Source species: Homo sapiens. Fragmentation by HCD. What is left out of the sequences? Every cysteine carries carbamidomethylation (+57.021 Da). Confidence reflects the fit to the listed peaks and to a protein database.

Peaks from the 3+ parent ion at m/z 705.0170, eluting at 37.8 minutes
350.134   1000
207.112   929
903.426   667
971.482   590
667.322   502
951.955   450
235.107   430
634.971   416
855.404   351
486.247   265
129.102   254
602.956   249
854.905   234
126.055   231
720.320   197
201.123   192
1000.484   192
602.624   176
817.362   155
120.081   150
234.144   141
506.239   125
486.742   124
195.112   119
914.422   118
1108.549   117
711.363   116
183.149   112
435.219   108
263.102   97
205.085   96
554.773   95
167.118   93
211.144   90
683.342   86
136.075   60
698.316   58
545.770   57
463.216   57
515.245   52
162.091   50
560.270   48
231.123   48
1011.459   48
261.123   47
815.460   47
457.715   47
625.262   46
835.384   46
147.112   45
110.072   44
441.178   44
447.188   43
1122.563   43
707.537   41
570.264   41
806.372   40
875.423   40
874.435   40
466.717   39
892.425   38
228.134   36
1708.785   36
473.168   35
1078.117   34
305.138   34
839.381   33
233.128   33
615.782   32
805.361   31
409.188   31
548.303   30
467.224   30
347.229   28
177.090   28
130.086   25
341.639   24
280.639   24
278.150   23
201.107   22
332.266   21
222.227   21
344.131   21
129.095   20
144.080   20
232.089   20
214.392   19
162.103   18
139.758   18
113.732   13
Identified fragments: 147.112 = y1 | 234.144 = y2 | 347.229 = y3 | 548.303 = y5 | 711.363 = y6 | 874.435 = y7 | 971.482 = y8 | 486.247 = y8^2 | 1108.549 = y9 | 554.773 = y9^2 | 683.342 = y11^2 | 806.372 = y13^2 | 1708.785 = y14 | 854.905 = y14^2 | 903.426 = y15^2 | 602.624 = y15^3 | 951.955 = y16^2 | 634.971 = y16^3 | 1000.484 = y17^2 | 667.322 = y17^3 | 211.144 = b2 | 129.102 = y1-18 | 130.086 = y1-17 | 545.770 = y9-18^2 | 183.149 = a2 | 441.178 = int. YYN | 473.168 = int. PMDE | 625.262 = int. PYYNS | 698.316 = int. PPMDEK | 110.072 = immonium H | 136.075 = immonium Y | 602.956 = y15^3 isotope | 855.404 = y14^2 isotope
Leading candidate: IPPPPMDEKHPYYNSISK (prob. 99%)
Modified residues: none | Monoisotopic mass: 2112.0350 Da | Precursor mass error: -2.8 ppm | Share of listed intensity explained: 51% | Organism: Homo sapiens | Neutral mass: 2112.029 Da